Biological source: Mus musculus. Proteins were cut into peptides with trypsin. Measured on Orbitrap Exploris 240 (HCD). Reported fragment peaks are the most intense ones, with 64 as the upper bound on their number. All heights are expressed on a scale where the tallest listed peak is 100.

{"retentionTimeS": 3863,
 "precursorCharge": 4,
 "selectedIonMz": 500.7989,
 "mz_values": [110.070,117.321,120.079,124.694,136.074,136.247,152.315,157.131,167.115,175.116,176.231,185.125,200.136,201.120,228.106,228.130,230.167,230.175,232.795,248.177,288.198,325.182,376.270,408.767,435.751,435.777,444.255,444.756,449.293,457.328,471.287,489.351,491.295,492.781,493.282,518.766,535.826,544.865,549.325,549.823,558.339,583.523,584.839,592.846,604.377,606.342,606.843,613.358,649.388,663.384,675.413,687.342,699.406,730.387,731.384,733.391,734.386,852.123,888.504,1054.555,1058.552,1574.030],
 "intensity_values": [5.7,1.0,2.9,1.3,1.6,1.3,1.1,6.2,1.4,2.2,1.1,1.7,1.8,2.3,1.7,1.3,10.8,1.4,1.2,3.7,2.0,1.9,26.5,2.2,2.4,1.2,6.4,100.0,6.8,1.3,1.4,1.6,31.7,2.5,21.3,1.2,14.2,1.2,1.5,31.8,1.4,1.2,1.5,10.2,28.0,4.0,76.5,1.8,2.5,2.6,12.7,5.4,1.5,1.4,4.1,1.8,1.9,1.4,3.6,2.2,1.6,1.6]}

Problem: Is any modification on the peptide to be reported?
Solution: Yes, report a TMT 6/10/11-plex tag on the N-terminus, a TMT 6/10/11-plex tag on K2 and a TMT 6/10/11-plex tag on K12.

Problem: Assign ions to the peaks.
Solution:
b4++ 444.756
b7++ 606.843
b6++ 549.823
y2 491.295
y3 604.377
y1 376.270
b5++ 493.282
y4 675.413
intact tag 230.167
internal-IA-CO 157.131
b4 888.504
b8++ 663.384
b4-H2O++ 435.751
internal-PLN 325.182
internal-LN-CO 200.136
internal-IA 185.125
internal-LN 228.130

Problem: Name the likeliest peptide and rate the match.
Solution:
- (+229.16)-EK(+229.16)GDPLNIAIDK(+229.16) [99%]

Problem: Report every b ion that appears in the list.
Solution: b4, b5, b6, b7 and b8.

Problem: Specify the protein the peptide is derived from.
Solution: Catenin alpha-2 (Ctnna2, Q61301), residues 357 to 368.